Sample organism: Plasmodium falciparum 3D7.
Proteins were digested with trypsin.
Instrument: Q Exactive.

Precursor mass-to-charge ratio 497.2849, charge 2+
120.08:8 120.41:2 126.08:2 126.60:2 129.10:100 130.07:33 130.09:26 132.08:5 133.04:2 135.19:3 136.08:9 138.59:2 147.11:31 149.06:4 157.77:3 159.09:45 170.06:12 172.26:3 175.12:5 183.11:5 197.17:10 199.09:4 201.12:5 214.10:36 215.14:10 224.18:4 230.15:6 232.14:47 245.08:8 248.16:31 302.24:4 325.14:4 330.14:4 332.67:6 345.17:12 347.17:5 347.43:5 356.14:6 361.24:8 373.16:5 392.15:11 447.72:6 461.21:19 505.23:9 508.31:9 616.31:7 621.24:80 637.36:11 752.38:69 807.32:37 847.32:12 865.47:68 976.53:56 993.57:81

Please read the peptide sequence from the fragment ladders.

The neutral mass calculated from the precursor m/z 497.2849 and charge 2+ is 992.555 Da.

We read the y series from the C-terminus, starting from water plus a proton (19.018):
y1 147.11: +128.09 = K
y2 248.16: +101.05 = T
y3 361.24: +113.08 = L/I
y4 508.31: +147.07 = F
y5 637.36: +129.05 = E
y6 752.38: +115.02 = D
y7 865.47: +113.09 = L/I
Beyond the last y ion, up to the whole peptide (MH+): 128.09 = K

The assignment is KLDEFLTK, and calculation gives its mass as 992.554 Da. Telling L from I takes more than these masses.

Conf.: confident
Identified fragments: y1-18 (129.10); y6 (752.38); y7 (865.47); y2 (248.16); y1 (147.11); y1-17 (130.09); y5 (637.36); int(DEF) (392.15); int(LDEF) (505.23); y4 (508.31); immonium F (120.08); y3 (361.24); b5-17 (616.31); y2-18 (230.15); b2-18 (224.18)
Probable second peptide in the scan: WWC[+57.0215]NDGR, 2+, precursor 497.20. Ions: y1 (175.12); y2 (232.14); y3 (347.17); b2 (373.16); y4 (461.21); y5 (621.24); y6 (807.32)